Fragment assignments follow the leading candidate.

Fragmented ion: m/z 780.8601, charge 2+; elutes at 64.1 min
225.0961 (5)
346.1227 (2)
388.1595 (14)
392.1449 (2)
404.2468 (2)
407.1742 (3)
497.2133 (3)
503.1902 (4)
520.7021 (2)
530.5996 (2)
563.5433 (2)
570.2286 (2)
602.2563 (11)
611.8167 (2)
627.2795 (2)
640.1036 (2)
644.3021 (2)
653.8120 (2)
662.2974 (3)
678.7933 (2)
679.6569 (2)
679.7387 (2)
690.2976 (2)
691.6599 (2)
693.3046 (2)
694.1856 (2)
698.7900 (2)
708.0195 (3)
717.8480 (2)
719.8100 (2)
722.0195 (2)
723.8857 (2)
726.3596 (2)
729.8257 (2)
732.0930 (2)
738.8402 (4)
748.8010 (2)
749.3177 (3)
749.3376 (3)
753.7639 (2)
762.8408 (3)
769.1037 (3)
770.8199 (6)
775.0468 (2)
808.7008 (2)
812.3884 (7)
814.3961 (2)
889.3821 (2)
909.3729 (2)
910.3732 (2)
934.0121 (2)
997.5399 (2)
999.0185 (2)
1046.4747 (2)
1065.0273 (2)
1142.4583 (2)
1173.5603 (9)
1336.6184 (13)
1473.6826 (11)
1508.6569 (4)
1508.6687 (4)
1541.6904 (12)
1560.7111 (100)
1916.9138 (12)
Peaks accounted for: 404.2468 is y4, 812.3884 is y7, 1173.5603 is y10, 1336.6184 is y11, 1473.6826 is y12, 225.0961 is b2, 388.1595 is b3, 503.1902 is b4, 602.2563 is b5, 749.3177 is b6, 909.3729 is b7, 570.2286 is b9-H2O^2, 698.7900 is b12-H2O^2, 1560.7111 is prec, 407.1742 is internal VFC[Carbamidomethyl], 910.3732 is b7 iso1
Best candidate: SHYDVFC[Carbamidomethyl]FTSGLK (99%)
Calculated mass: 1559.7079 Da | Mass error: -1.4 ppm | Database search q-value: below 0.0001 | Residues the ladder does not order: F8-T9, S10-K13

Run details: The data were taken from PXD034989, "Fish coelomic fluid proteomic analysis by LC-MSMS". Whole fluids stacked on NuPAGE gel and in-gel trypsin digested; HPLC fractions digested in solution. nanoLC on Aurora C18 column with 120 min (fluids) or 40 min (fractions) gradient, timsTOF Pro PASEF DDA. Protease for the digest: trypsin. The instrument was timsTOF Pro.